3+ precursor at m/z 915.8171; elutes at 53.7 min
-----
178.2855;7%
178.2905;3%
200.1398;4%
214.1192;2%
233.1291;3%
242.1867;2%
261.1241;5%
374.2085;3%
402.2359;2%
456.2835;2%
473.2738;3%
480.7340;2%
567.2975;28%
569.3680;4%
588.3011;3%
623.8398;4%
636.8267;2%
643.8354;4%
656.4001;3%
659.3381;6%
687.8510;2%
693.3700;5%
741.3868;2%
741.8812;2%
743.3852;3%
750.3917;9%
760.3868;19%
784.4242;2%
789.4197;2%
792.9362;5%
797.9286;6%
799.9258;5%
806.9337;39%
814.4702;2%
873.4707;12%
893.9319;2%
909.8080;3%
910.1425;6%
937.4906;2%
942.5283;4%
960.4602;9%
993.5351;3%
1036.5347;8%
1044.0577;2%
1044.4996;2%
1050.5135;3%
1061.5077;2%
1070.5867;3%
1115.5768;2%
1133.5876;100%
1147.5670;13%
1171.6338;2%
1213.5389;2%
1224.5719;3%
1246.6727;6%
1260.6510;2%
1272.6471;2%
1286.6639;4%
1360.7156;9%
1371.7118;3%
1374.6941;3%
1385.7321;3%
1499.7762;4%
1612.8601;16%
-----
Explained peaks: y4 (402.2359), y5 (473.2738), y6 (588.3011), y7 (659.3381), y8 (760.3868), y9 (873.4707), y10 (1036.5347), y11 (1133.5876), y11(2+) (567.2975), y12 (1246.6727), y12(2+) (623.8398), y13 (1360.7156), b2 (200.1398), b4 (456.2835), b5 (569.3680), b6 (656.4001), b8 (814.4702), b9 (942.5283), b10 (1070.5867), b11 (1171.6338), b12 (1286.6639), b12(2+) (643.8354), b13 (1385.7321), b13(2+) (693.3700), b14 (1499.7762), b14(2+) (750.3917), b15 (1612.8601), b15(2+) (806.9337), b18(2+) (993.5351), b19(2+) (1044.0577), y11-H2O (1115.5768), b14-H2O(2+) (741.3868), b14-NH3(2+) (741.8812), b15-H2O(2+) (797.9286), p-H2O(3+) (909.8080), p-NH3(3+) (910.1425), internal VN (214.1192), internal PY-CO (233.1291), internal KI (242.1867), internal PY (261.1241), internal LPY (374.2085)
Candidate: AKIE[+14.0157]LSSAQQTDVNLPYITADATGPK (prob. 0.85); or other (prob. 0.15)
Elemental formula: C120H197N31O42 | Share of listed intensity explained: 81% | Cleavages seen: 19 of 25 | From protein: Chaperone protein DnaK (dnaK, P0A6Z0) | Protein positions: 269-294 | Measured neutral mass: 2744.429 Da | Order taken from the database: A1-K2, I3-E4, S7-A8, T23-K26

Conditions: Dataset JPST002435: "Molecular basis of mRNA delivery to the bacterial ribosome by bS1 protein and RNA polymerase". The sample was obtained from Escherichia coli. Sample details: fraction: peptide SEC fraction 7. Protease used: trypsin. Acquisition: HCD on Orbitrap Fusion Lumos.